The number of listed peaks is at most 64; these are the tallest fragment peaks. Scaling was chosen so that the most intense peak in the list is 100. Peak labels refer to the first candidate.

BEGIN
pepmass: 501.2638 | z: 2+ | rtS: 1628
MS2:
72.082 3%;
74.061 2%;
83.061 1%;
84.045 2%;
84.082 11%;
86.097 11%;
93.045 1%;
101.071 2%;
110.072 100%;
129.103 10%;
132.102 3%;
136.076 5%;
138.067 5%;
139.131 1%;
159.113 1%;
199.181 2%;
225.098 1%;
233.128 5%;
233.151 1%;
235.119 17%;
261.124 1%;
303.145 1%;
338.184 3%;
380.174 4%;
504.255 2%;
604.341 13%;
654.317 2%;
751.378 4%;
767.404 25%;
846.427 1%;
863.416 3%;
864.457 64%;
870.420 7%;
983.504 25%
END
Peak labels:
* 132.102 = y1+ +I
* 233.151 = y2+ +T
* 604.341 = y5+ +SRQ
* 767.404 = y6+ +Y
* 864.457 = y7+ +P
* 235.119 = b2+ +HP
* 870.420 = b7+
* 380.174 = b3-H2O+
* 233.128 = internal PY-CO
* 261.124 = internal PY
* 504.255 = internal PYSR
* 74.061 = immonium T
* 84.045 = immonium Q-NH3
* 86.097 = immonium L/I
* 101.071 = immonium Q
* 110.072 = immonium H
* 136.076 = immonium Y
Best match: HPYSRQTI
Estimated confidence: 99%
Modified residues: none | Molecular formula: C44H68N14O13 | Precursor mass error: +4.0 ppm | Intensity explained: 78% | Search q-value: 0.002 | From protein: ATP-dependent zinc metalloprotease YME1L1 (YME1L1, Q96TA2) | Measured neutral mass: 1000.513 Da

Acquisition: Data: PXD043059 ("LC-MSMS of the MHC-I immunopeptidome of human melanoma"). This one is from Homo sapiens. Tissue or cell lysis in CHAPS buffer, MHC I immunoprecipitation with W6/32 antibody beads, acid elution, C18 stage-tip peptide isolation; nanoLC-MS/MS on Orbitrap (Q Exactive HF / HF-X), positive mode, data-dependent acquisition. Sample conditions: extract: MHC class I immunoprecipitated peptides. Was there a digestion step? No, the peptides were measured without protease treatment.